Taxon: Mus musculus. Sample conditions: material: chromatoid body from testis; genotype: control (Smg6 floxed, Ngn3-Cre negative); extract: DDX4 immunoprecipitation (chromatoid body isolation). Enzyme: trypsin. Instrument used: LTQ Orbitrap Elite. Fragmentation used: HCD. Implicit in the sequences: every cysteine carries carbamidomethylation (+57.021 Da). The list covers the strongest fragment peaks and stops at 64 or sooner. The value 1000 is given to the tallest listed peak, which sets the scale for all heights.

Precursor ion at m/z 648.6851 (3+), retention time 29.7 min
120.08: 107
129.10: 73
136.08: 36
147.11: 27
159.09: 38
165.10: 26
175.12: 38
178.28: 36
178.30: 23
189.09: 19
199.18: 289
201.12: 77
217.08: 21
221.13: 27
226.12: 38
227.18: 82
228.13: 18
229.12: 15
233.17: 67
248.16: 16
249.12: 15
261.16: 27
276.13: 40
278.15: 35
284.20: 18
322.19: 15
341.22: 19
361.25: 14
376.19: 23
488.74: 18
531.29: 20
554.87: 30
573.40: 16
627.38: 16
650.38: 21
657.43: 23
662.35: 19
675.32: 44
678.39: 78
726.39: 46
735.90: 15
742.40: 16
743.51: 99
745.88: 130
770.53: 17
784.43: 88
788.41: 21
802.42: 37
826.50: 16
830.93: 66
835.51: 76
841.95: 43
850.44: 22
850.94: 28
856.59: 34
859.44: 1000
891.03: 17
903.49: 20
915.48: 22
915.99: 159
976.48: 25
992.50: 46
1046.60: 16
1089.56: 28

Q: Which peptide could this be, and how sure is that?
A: {"LLGGLGGRLDGFLGQWER": 0.99}

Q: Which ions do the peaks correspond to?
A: 120.08 (immonium F) | 159.09 (immonium W) | 175.12 (y1) | 199.18 (a2) | 201.12 (internal-LD-CO) | 227.18 (b2) | 228.13 (internal-LGG) | 229.12 (internal-LD) | 233.17 (internal-FL-CO) | 261.16 (internal-FL) | 284.20 (b3) | 341.22 (b4) | 675.32 (y5) | 745.88 (y13^2+) | 788.41 (y6) | 802.42 (y14^2+) | 830.93 (y15^2+) | 850.44 (y16-H2O^2+) | 850.94 (y16-NH3^2+) | 859.44 (y16^2+) | 915.99 (y17^2+) | 992.50 (y8)

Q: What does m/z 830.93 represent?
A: What appears at m/z 830.93 is y15^2+, namely the last 15 residues (GLGGRLDGFLGQWER), charge 2+.

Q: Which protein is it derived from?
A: Testis-specific serine kinase substrate (Tsks, O54887), residues 347 to 364.